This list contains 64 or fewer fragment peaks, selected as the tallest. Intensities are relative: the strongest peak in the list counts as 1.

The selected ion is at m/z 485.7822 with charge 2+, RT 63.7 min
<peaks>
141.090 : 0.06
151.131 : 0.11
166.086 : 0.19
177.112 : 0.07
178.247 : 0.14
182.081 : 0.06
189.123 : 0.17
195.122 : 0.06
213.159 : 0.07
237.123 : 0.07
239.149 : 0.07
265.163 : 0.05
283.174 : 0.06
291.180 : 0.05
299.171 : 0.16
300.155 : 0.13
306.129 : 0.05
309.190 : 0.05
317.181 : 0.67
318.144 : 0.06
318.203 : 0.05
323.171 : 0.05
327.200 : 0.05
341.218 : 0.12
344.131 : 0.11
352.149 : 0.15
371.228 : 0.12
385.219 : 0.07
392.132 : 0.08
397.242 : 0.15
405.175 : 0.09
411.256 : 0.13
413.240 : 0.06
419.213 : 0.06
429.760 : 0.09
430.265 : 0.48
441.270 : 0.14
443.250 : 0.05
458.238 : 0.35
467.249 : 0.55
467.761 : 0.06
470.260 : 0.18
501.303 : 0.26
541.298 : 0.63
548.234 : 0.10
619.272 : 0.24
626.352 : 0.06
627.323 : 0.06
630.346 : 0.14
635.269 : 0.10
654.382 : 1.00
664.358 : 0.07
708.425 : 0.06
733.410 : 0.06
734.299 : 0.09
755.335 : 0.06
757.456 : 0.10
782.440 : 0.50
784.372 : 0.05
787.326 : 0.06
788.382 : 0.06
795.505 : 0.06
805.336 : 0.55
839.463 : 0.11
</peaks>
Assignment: VLQEALQGL
Confidence: 99%
Modifications: none; Chemical formula: C43H75N11O14; Mass error: +0.4 ppm; Explained intensity: 47%; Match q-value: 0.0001; Protein: Tyrosine-protein kinase Fes/Fps (FES, P07332); Position in protein: 359-367; Taxon: Homo sapiens; Residues the ladder does not order: V1-L2
Interpreted peaks:
<peaks>
141.090 : 0.06 none
151.131 : 0.11 none
166.086 : 0.19 none
177.112 : 0.07 none
178.247 : 0.14 none
182.081 : 0.06 none
189.123 : 0.17 y2
195.122 : 0.06 none
213.159 : 0.07 b2
237.123 : 0.07 none
239.149 : 0.07 none
265.163 : 0.05 none
283.174 : 0.06 none
291.180 : 0.05 none
299.171 : 0.16 y3-H2O
300.155 : 0.13 y3-NH3
306.129 : 0.05 none
309.190 : 0.05 none
317.181 : 0.67 y3
318.144 : 0.06 none
318.203 : 0.05 none
323.171 : 0.05 none
327.200 : 0.05 none
341.218 : 0.12 b3
344.131 : 0.11 none
352.149 : 0.15 none
371.228 : 0.12 none
385.219 : 0.07 none
392.132 : 0.08 none
397.242 : 0.15 none
405.175 : 0.09 none
411.256 : 0.13 none
413.240 : 0.06 y4-NH3
419.213 : 0.06 none
429.760 : 0.09 none
430.265 : 0.48 y4
441.270 : 0.14 none
443.250 : 0.05 none
458.238 : 0.35 none
467.249 : 0.55 none
467.761 : 0.06 none
470.260 : 0.18 b4
501.303 : 0.26 y5
541.298 : 0.63 b5
548.234 : 0.10 none
619.272 : 0.24 none
626.352 : 0.06 none
627.323 : 0.06 none
630.346 : 0.14 y6
635.269 : 0.10 none
654.382 : 1.00 b6
664.358 : 0.07 none
708.425 : 0.06 none
733.410 : 0.06 none
734.299 : 0.09 none
755.335 : 0.06 none
757.456 : 0.10 none
782.440 : 0.50 b7
784.372 : 0.05 none
787.326 : 0.06 none
788.382 : 0.06 none
795.505 : 0.06 none
805.336 : 0.55 none
839.463 : 0.11 b8
</peaks>
Likely also present: TSFPDADAF (2+), giving 166.086 is y1, 237.123 is y2, 352.149 is y3, 548.234 is b5, 619.272 is b6, 635.269 is y6, 734.299 is b7, 805.336 is b8

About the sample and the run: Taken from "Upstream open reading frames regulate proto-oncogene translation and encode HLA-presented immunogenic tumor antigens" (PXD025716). The biological source of the sample is Homo sapiens. Recorded for this sample: material: CD34-enriched hematopoietic progenitor cells from mobilized blood; clinical group: benign (no hematological malignancy); extract: HLA class I peptides (W6/32 immunoaffinity); method: nano-LC-MS/MS, Orbitrap Fusion Lumos, CID, positive. The peptides went into the measurement without being digested by a protease. The method of fragmentation was CID.